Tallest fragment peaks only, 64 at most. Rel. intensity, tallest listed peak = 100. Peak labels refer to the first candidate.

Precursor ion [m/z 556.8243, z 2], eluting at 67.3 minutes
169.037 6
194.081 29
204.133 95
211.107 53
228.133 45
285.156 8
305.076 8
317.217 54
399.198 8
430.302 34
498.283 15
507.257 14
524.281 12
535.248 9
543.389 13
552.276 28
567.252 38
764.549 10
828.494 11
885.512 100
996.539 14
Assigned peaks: 204.133 y2; 317.217 y3; 430.302 y4; 543.389 y5; 828.494 y8; 885.512 y9; 228.133 b2; 285.156 b3; 399.198 b4; 996.539 y10-NH3; 211.107 b2-NH3
Proposed peptide: VQGNGNLLIGK
Confidence in the match: confident, 99%
Modifications: none
Calculated monoisotopic mass: 1111.6350 Da
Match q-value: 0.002
Measured neutral mass: 1111.634 Da
Residues the ladder does not order: V1-Q2, G5-N6, G10-K11

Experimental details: Cleavage enzyme: trypsin. Instrument of acquisition: Q Exactive.